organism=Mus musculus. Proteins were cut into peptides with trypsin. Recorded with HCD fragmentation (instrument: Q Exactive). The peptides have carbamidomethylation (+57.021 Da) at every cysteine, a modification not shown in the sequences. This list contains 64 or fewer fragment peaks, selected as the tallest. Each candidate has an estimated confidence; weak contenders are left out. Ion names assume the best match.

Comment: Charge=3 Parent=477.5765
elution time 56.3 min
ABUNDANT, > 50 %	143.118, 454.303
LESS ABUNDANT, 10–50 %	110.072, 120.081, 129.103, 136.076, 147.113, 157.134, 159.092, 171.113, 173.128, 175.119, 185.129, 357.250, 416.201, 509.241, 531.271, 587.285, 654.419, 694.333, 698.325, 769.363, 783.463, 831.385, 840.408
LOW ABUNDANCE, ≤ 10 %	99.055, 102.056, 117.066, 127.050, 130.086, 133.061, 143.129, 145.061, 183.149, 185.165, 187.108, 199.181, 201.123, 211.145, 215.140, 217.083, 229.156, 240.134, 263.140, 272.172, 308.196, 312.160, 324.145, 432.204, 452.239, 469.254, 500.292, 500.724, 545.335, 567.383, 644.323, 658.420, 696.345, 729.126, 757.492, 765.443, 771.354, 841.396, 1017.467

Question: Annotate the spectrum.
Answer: 175.119: y1 +R; 272.172: y2 +P; 432.204: y3 +C; 531.271: y4 +V; 694.333: y5 +Y; 416.201: y6 2+ +H; 1017.467: y7 +W; 509.241: y7 2+; 587.285: y9 2+ +GV; 145.061: b2 +GS; 500.724: y7-NH3 2+; 127.050: b2-H2O; 240.134: b3-H2O; 117.066: a2; 110.072: H immonium; 136.076: Y immonium; 159.092: W immonium

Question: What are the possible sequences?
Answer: GSIGVWHYVCPR, secure, 99%

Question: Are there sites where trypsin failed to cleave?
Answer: None were missed.

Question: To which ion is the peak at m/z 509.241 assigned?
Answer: Peak m/z 509.241 -> y7 2+: the last 7 residues (WHYVCPR), charge 2+.

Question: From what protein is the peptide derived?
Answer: Sodium-dependent neutral amino acid transporter SLC6A17 (Slc6a17, Q8BJI1), residues 127 to 138.